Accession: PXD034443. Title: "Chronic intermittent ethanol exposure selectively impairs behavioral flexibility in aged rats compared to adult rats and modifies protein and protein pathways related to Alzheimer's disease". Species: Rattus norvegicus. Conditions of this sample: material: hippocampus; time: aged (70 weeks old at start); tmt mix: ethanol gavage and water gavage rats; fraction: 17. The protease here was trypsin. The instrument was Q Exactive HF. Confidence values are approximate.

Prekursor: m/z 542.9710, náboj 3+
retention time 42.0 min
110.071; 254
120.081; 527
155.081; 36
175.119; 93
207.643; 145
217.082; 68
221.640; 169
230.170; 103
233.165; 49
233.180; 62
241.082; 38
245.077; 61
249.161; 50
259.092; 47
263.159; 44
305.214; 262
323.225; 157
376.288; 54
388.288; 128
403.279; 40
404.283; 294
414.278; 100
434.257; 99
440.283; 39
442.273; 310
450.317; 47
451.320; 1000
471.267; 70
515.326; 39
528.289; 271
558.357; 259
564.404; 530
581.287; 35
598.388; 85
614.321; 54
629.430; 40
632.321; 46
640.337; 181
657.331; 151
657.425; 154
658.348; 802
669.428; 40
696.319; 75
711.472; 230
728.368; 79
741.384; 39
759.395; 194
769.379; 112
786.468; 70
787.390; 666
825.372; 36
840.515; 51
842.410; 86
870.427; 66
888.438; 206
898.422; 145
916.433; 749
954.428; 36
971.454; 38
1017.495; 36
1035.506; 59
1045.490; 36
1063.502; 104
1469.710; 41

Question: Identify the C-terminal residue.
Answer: Lysine, K.

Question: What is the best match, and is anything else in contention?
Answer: [+304.2071]-HTDEEFLK[+304.2071]
Assignment confidence: very strong

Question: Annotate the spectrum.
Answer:
451.320	y1
564.404	y2
711.472	y3
840.515	y4
442.273	b1
221.640	b1^2
658.348	b3
787.390	b4
916.433	b5
1063.502	b6
263.159	b2-H2O^2
640.337	b3-H2O
769.379	b4-H2O
898.422	b5-H2O
1045.490	b6-H2O
414.278	a1
515.326	a2
759.395	a4
888.438	a5
1035.506	a6
217.082	TD internal
241.082	EE-H2O internal
245.077	DE internal
259.092	EE internal
110.071	Imm-H
120.081	Imm-F
305.214	tag ion